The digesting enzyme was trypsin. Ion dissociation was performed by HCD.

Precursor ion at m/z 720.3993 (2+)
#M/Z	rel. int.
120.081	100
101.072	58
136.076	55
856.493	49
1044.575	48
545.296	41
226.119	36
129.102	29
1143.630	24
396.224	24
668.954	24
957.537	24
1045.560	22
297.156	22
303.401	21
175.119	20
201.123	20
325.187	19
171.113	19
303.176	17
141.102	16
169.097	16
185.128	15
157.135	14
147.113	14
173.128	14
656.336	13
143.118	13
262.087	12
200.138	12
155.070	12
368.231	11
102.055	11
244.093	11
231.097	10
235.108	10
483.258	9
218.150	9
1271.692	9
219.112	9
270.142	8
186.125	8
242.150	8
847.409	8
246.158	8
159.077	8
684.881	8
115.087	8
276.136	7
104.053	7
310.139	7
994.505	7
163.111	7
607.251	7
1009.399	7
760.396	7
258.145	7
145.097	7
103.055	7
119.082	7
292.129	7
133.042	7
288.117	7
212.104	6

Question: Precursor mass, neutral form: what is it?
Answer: Neutral mass: 1438.784 Da; formula: (m/z − 1.00728) × 2.

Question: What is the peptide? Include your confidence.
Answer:
1) APQVSTPTLVEAAR 99%

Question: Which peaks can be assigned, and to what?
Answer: 101.072 -> imm. Q, 102.055 -> imm. E, 141.102 -> a2, 169.097 -> b2, 175.119 -> y1, 246.158 -> y2, 297.156 -> b3, 325.187 -> internal PQV, 368.231 -> a4, 396.224 -> b4, 483.258 -> b5, 545.296 -> y5, 684.881 -> y13++, 856.493 -> y8, 957.537 -> y9, 1044.575 -> y10, 1143.630 -> y11, 1271.692 -> y12

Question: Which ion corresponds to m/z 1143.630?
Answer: m/z 1143.630 is due to y11, that is, the last 11 residues (VSTPTLVEAAR), charge 1+.

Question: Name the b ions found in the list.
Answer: b2, b3, b4 and b5.